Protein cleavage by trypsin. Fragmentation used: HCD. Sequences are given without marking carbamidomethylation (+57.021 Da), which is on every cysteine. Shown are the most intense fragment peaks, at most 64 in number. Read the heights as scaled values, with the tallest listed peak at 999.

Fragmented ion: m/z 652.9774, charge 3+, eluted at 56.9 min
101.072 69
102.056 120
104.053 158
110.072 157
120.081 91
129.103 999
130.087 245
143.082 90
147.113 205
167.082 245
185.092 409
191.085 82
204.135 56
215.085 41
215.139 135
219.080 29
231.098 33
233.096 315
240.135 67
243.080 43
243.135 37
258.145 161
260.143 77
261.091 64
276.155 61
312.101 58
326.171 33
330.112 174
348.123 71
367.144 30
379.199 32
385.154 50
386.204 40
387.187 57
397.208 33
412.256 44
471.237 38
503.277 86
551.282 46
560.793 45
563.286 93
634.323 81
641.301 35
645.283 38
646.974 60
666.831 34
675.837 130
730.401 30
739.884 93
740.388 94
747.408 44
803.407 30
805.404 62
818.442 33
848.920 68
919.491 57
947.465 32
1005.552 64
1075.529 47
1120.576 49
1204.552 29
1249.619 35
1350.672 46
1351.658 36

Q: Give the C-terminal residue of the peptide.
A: Lysine, i.e. K.

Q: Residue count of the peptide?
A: A total of 16 residues.

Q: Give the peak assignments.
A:
147.113  y1 +K
276.155  y2 +E
551.282  y4 +FQ
1005.552  y8
503.277  y8²⁺
1120.576  y9 +D
560.793  y9²⁺
1249.619  y10 +E
1350.672  y11 +T
675.837  y11²⁺
739.884  y12²⁺ +K
805.404  y13²⁺ +M
848.920  y14²⁺ +S
261.091  b2 +EM
348.123  b3 +S
129.103  y1-H2O
130.087  y1-NH3
258.145  y2-H2O
386.204  y3-H2O
387.187  y3-NH3
666.831  y11-H2O²⁺
243.080  b2-H2O
330.112  b3-H2O
645.283  b11-H2O²⁺
102.056  a1
233.096  a2
646.974  p-H2O³⁺
191.085  MS-CO internal
219.080  MS internal
231.098  TE internal
260.143  MK internal
101.072  Q immonium
104.053  M immonium
120.081  F immonium
740.388  y12²⁺ isotope

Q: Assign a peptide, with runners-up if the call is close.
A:
1. EMSMKTEDAQRVFQEK	very high, 99%

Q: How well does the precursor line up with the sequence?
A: Taking 652.9766 as the calculated m/z, the error equals +1.2 ppm.

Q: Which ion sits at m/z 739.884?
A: The signal at m/z 739.884 is annotated y12²⁺: the last 12 residues (KTEDAQRVFQEK), charge 2+.

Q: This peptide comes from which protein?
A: Protein XRP2 (Rp2, Q9EPK2), residues 266 to 281.

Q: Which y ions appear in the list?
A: y1, y2, y4, y8, y9, y10, y11, y12, y13 and y14.